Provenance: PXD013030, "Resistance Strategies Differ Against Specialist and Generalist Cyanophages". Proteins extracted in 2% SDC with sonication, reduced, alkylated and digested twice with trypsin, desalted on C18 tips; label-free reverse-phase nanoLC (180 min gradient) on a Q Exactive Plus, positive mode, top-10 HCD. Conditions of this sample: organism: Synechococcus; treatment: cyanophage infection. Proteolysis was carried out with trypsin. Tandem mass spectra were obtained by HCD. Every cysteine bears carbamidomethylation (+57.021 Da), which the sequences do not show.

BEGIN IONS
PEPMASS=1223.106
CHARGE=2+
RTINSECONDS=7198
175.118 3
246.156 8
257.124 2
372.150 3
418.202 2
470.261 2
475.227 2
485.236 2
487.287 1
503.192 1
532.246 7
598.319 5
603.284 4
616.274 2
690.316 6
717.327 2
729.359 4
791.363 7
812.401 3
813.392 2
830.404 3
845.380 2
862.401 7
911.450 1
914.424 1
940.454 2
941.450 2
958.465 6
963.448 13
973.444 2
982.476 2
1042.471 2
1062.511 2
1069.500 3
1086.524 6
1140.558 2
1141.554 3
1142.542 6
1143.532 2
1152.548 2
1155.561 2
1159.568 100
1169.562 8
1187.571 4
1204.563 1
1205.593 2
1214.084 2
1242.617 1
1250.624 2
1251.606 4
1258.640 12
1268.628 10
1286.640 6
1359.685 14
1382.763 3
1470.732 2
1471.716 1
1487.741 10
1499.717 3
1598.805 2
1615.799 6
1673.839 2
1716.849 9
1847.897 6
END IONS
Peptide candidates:
1. ILDQQMTQQTVPVTATSAGGGDAR: 99%
Elemental formula: C100H169N31O38S
Matched intensity: 86%
Cleavages seen: 19 of 23
Measured neutral mass: 2444.197 Da
Stretches of unproven order: I1-Q4, G21-D22
Peak identities:
- 175.118: y1 +R
- 246.156: y2 +A
- 418.202: y4 +GD
- 475.227: y5 +G
- 532.246: y6 +G
- 603.284: y7 +A
- 690.316: y8 +S
- 791.363: y9 +T
- 862.401: y10 +A
- 963.448: y11 +T
- 1062.511: y12 +V
- 1159.568: y13 +P
- 1258.640: y14 +V
- 1359.685: y15 +T
- 1487.741: y16 +Q
- 1615.799: y17 +Q
- 1716.849: y18 +T
- 1847.897: y19 +M
- 470.261: b4
- 598.319: b5 +Q
- 729.359: b6 +M
- 830.404: b7 +T
- 958.465: b8 +Q
- 1086.524: b9 +Q
- 1187.571: b10 +T
- 1286.640: b11 +V
- 845.380: y10-NH3
- 1141.554: y13-H2O
- 1142.542: y13-NH3
- 812.401: b7-H2O
- 940.454: b8-H2O
- 1069.500: b9-NH3
- 1169.562: b10-H2O
- 1268.628: b11-H2O
- 257.124: internal QQ
- 372.150: internal DQQ
- 485.236: internal LDQQ
- 503.192: internal DQQM
- 941.450: b8-H2O isotope